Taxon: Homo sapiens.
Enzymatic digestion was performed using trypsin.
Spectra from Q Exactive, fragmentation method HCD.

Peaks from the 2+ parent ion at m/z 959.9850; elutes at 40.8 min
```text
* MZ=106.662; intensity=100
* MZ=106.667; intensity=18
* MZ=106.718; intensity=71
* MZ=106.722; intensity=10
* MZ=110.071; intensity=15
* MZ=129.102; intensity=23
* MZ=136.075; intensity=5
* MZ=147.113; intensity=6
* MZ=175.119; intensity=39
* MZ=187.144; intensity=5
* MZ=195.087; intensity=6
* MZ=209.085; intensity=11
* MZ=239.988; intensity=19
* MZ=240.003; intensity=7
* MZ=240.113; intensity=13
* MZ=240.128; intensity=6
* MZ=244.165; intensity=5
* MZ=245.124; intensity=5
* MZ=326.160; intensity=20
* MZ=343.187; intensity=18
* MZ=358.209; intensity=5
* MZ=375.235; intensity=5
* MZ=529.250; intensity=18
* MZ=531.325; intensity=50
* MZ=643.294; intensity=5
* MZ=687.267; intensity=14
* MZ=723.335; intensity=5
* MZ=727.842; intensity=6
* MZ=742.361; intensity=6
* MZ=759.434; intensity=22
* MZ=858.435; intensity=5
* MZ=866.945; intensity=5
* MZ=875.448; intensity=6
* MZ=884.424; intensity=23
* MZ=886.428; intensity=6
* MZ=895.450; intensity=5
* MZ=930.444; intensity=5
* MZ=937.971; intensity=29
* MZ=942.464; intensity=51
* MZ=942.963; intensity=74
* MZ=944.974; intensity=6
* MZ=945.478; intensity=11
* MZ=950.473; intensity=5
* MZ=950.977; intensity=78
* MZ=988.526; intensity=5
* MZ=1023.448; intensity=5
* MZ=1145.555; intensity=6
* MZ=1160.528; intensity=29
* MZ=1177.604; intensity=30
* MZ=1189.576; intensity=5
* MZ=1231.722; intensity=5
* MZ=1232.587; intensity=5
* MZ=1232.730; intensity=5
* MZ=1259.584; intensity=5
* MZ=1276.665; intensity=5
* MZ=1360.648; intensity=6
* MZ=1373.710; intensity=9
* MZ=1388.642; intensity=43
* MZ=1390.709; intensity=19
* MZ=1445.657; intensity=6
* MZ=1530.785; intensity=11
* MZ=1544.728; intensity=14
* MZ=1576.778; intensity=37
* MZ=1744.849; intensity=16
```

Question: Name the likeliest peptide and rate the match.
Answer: WRGENVSTTEVEGVLSR - 0.99

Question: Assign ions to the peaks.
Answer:
y1 175.119
y3 375.235
y5 531.325
y7 759.434
y11 1177.604
y12 1276.665
y13 1390.709
y15 1576.778
y16(2+) 866.945
b2 343.187
b4 529.250
b5 643.294
b6 742.361
b8 930.444
b10 1160.528
b12 1388.642
b13 1445.657
b13(2+) 723.335
b14 1544.728
b16 1744.849
y2-NH3 245.124
y3-NH3 358.209
y16-NH3(2+) 858.435
b2-NH3 326.160
a12 1360.648
prec-H2O(2+) 950.977

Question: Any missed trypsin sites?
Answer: Cleavage did not occur after R2; the total is 1.

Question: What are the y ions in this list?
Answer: y1, y3, y5, y7, y11, y12, y13, y15 and y16.

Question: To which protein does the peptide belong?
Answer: Long-chain fatty acid transport protein 1 (SLC27A1, Q6PCB7), residues 514 to 530.